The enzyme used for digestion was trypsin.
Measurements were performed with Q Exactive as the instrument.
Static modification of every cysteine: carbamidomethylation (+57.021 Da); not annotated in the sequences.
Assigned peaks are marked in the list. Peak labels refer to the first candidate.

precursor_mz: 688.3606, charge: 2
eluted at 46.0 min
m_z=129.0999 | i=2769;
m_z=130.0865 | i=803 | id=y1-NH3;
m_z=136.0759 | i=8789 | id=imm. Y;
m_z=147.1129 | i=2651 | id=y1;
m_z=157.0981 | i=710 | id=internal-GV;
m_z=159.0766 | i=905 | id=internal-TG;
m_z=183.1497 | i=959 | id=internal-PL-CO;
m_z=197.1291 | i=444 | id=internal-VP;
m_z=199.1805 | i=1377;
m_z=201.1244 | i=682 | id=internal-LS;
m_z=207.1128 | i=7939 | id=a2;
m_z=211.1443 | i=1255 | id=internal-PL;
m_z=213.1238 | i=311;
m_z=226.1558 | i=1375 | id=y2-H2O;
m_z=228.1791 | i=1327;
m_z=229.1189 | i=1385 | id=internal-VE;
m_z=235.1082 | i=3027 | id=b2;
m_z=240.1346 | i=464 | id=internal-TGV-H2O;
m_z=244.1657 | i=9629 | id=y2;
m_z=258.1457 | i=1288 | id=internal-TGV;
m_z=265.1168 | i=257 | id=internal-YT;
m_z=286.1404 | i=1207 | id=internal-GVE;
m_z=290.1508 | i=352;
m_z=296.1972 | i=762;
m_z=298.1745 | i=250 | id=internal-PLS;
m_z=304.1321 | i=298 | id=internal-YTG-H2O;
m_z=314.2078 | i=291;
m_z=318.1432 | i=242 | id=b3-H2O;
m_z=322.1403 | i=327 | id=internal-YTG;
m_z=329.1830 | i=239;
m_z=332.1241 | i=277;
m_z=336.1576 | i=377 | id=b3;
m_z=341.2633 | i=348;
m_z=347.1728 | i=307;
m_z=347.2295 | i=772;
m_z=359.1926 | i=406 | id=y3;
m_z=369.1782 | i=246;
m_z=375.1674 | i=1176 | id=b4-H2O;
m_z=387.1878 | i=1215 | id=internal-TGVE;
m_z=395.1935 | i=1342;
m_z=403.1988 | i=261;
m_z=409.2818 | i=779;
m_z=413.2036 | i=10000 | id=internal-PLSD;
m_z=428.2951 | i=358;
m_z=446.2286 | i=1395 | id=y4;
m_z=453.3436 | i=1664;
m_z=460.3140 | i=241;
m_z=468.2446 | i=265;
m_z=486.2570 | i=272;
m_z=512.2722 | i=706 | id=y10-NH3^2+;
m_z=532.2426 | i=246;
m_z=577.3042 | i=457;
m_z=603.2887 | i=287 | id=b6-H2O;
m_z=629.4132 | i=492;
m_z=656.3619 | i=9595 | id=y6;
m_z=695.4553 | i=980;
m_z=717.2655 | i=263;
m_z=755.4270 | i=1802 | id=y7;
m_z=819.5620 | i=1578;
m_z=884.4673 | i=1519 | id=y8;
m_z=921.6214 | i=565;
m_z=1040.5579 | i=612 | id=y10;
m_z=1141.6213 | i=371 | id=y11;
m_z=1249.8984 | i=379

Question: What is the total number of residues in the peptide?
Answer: Residue count: 13.

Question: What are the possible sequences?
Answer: AYTGVEVPLSDPK - 0.99

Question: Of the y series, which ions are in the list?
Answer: y1, y2, y3, y4, y6, y7, y8, y10 and y11.